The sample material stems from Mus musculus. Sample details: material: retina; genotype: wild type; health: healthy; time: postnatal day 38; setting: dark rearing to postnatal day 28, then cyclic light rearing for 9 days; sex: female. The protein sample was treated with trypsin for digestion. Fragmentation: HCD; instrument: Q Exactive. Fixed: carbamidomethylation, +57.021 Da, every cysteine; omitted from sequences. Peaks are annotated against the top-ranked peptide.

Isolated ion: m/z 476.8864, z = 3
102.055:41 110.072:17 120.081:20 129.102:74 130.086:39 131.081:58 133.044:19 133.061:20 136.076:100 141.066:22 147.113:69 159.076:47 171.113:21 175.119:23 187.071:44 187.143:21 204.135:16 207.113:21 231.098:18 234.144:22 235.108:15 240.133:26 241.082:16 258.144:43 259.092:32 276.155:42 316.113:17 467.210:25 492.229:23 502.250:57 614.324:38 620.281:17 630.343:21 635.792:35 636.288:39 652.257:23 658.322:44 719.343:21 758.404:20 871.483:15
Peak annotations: 147.113 -> y1 +K, 276.155 -> y2 +E, 492.229 -> y4 +SE, 652.257 -> y5 +C, 635.792 -> y10++, 159.076 -> b2 +SA, 614.324 -> b6, 129.102 -> y1-H2O, 130.086 -> y1-NH3, 258.144 -> y2-H2O, 141.066 -> b2-H2O, 131.081 -> a2, 187.071 -> int. DA, 207.113 -> int. AY-CO, 231.098 -> int. EE-CO, 235.108 -> int. AY, 241.082 -> int. EE-H2O, 259.092 -> int. EE, 102.055 -> E immonium, 133.044 -> C(cam) immonium, 136.076 -> Y immonium, 636.288 -> y10++ isotope
Ranking:
  SALRDAYCSEEK | confident, 99%
Mods: only the fixed ones | Error: +1.6 ppm | Share of listed intensity explained: 67% | Bond coverage: 6 of 11 | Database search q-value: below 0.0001 | Source protein: Microtubule-associated protein 1B (Map1b, P14873) | Position in protein: 1217-1228 | Species: Mus musculus
Another precursor seems to contribute: IGEEEIQKPEEK, charge 3, m/z 476.91; its peaks: 171.113 -> b2, 502.250 -> y4, 630.343 -> y5, 758.404 -> y6, 871.483 -> y7